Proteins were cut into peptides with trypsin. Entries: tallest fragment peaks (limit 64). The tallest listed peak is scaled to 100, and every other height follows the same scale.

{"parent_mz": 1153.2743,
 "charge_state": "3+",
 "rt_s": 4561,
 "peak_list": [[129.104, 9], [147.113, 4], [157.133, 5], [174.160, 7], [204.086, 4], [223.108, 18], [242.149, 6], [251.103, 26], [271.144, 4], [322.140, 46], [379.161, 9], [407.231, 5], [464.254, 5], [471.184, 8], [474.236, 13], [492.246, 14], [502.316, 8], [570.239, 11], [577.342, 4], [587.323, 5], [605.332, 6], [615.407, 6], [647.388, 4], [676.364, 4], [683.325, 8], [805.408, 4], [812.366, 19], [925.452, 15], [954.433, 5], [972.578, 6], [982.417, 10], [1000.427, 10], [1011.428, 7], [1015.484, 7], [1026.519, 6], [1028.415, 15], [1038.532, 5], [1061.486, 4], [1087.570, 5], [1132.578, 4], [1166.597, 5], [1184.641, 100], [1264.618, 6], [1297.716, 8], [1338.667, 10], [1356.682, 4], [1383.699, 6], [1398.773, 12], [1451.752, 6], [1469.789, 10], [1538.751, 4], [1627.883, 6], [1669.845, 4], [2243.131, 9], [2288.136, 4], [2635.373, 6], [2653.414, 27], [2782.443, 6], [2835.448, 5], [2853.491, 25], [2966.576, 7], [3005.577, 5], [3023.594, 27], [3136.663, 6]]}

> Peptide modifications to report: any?
No, none to report.

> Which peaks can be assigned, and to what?
y1-H2O+ 129.104, y1+ 147.113, a2+ 223.108, internal AIG 242.149, b2+ 251.103, b3+ 322.140, a5+ 464.254, b5-H2O+ 474.236, b5+ 492.246, y4+ 502.316, internal PDEEV 570.239, b6-H2O+ 587.323, b6+ 605.332, y5+ 615.407, internal PLSLHV 647.388, b7+ 676.364, internal PDEEVI 683.325, b8+ 805.408, y8+ 972.578, y9+ 1087.570, y10+ 1184.641, y11+ 1297.716, y12+ 1398.773, y13+ 1469.789, y15+ 1627.883, y20+ 2243.131, y24-H2O+ 2635.373, y24+ 2653.414, y25+ 2782.443, y26-H2O+ 2835.448, y26+ 2853.491, y27+ 2966.576, y28-H2O+ 3005.577, y28+ 3023.594, y29+ 3136.663

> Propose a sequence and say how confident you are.
SYAIGIAEPLSLHVDTYGTATIPDEEVIEIIK [0.99]

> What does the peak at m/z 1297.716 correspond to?
Peak at m/z 1297.716, assigned y11+: the last 11 residues (IPDEEVIEIIK), charge 1+.